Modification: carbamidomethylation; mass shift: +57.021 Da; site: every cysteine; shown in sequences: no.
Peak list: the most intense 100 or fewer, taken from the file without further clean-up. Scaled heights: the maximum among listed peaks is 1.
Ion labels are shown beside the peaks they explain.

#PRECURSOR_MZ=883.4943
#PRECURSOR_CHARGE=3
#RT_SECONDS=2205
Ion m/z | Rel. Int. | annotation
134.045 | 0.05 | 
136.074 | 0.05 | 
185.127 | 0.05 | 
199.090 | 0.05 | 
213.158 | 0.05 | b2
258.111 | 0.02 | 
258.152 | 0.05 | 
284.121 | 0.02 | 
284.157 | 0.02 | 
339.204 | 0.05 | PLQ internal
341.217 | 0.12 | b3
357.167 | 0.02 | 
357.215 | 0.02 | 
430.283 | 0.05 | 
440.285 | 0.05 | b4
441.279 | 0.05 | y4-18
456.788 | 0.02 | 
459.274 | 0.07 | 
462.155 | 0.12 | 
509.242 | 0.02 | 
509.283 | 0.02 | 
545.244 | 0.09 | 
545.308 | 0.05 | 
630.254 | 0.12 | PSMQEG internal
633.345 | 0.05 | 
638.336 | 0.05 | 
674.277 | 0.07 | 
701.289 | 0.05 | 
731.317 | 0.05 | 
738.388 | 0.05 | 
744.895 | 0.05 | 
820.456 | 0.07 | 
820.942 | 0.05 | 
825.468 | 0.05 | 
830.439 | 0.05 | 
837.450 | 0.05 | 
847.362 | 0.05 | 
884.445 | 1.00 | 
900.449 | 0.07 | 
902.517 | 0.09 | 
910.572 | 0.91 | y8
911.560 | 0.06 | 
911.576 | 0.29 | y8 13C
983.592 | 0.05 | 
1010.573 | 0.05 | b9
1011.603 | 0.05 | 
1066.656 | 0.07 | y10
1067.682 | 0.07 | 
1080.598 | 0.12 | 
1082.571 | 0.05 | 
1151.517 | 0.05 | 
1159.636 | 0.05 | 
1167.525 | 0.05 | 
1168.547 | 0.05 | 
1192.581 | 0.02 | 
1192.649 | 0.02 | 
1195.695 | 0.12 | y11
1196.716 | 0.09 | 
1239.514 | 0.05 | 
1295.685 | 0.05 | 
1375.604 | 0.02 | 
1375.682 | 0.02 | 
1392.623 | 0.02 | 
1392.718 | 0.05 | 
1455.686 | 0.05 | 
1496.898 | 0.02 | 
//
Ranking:
#1 VLQVINELTPSMQEGVPLQLIAQK | 0.90
Modified residues: none
Chemical formula: C118H202N30O36S
Theoretical neutral mass: 2647.4619 Da
Bonds covered: 7 of 23
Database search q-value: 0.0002

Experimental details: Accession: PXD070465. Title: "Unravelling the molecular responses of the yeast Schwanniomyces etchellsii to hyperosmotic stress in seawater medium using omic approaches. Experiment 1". Recorded for this sample: organism: Schwanniomyces etchellsii; strain: CECT 11406; material: yeast cells. Proteins were proteolysed with trypsin. Acquired on TripleTOF 6600+.